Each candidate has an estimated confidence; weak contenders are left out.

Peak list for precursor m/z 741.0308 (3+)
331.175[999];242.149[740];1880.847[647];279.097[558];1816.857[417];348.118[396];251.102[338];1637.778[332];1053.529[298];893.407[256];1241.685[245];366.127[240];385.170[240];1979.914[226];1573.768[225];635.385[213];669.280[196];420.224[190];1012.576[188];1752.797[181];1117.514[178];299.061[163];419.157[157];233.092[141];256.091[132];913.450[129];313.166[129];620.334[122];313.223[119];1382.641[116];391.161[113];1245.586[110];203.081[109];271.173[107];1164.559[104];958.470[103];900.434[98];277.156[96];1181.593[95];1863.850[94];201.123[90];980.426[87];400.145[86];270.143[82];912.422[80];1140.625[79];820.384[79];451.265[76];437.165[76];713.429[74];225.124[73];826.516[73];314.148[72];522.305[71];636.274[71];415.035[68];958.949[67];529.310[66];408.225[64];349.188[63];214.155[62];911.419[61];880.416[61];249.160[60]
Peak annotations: 242.149 -> b3 | 1880.847 -> y17 | 1816.857 -> y17-CH4SO | 1637.778 -> y14 | 1053.529 -> y9-CH4SO | 1979.914 -> y18 | 1573.768 -> y14-CH4SO | 635.385 -> y5 | 1752.797 -> y15 | 1117.514 -> y9 | 1382.641 -> y11 | 1245.586 -> y10 | 271.173 -> y2-NH3 | 958.470 -> b11-H2O | 1181.593 -> y10-CH4SO | 1863.850 -> y17-NH3 | 912.422 -> y16++ | 451.265 -> y3 | 522.305 -> y4 | 214.155 -> a3 | 880.416 -> y16-CH4SO++
Sequence: AGIVGADGPTHQGM(ox)YDIAYLR [secure]
PTMs: oxidation on M14 | Elemental formula: C97H149N27O31S | Calculated mass: 2220.0634 Da | Precursor mass error: +3.2 ppm | Share of listed intensity explained: 39% | Bond coverage: 11 of 20 | Measured neutral mass: 2220.071 Da

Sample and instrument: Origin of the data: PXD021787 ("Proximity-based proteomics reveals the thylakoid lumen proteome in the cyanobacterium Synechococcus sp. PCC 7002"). Species listed for the study: Synechococcus sp. and Picosynechococcus sp. PCC 7002. Recorded for this sample: strain: PCC 7002; material: cells; medium: A+ medium, 37 °C, continuous light; treatment: biotin-phenol 2.5 mM 30 min then H2O2 10 mM 1 min (APEX2 labelling); extract: streptavidin enrichment of biotinylated proteins, on-bead trypsin digest. The digestion used trypsin. Acquisition was done on Q Exactive HF-X. Processing: isotope clusters collapsed and converted to charge 1; other peaks left as measured.